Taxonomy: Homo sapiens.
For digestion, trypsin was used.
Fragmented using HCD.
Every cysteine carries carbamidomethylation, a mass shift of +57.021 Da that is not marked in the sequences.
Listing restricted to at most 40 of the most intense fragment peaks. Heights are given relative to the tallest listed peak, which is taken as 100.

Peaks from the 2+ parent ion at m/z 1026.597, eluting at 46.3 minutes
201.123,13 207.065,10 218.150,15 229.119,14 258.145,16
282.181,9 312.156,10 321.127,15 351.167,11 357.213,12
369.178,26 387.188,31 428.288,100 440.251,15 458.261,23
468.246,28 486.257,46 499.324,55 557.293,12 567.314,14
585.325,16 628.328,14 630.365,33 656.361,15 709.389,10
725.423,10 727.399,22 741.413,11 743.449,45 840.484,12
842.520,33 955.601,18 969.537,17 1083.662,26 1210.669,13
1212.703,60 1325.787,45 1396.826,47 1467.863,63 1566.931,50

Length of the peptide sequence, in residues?
20 residues in total.

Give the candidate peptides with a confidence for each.
EVTGVVAALEQLVLMAPLAK (99%)

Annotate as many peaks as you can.
mz,ion
428.29,y4+
1467.86,y14+
1212.70,y11+
499.32,y5+
1566.93,y15+
1396.83,y13+
486.26,b5+
743.45,y7+
1325.79,y12+
630.37,y6+
842.52,y8+
387.19,b4+
468.25,b5-H2O+
369.18,b4-H2O+
1083.66,y10+
458.26,a5+
727.40,b8+
955.60,y9+
585.33,b6+
258.15,internal VTG
656.36,b7+
218.15,y2+
229.12,b2+
567.31,b6-H2O+
201.12,a2+
1210.67,b12+
357.21,internal VTGV
840.48,b9+
725.42,y14-H2O++
709.39,b8-H2O+
312.16,b3-H2O+
282.18,internal APL

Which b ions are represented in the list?
b2, b4, b5, b6, b7, b8, b9 and b12.